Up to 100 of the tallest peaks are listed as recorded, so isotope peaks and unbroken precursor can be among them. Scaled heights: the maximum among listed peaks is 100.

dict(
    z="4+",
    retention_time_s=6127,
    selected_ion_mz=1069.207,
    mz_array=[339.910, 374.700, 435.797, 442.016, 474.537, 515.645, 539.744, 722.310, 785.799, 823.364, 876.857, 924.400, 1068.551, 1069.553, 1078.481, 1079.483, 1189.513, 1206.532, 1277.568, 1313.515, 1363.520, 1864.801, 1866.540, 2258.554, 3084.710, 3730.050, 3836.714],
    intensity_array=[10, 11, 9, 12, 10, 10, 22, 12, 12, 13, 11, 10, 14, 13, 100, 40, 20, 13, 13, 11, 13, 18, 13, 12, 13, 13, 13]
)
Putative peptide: QGALSC[Carbamidomethyl]SGGTKPSSPSC[Carbamidomethyl]M[Oxidation]APM[Oxidation]VYFDC[Carbamidomethyl]STAQPGTTGTEC[Carbamidomethyl]QK
Match confidence: 60%
Lower-ranked matches: none
Fragment matches:
- y6, 722.310
- y7, 823.364
- y8, 924.400
- y10, 1078.481
- y10++, 539.744
- y11, 1206.532
- y12, 1277.568
- y11-NH3, 1189.513
- y10 M+1, 1079.483

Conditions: Species: Sparus aurata. Sample details: material: skin mucus; treatment: hypoxia. Protease used: trypsin. Which instrument? Q Exactive.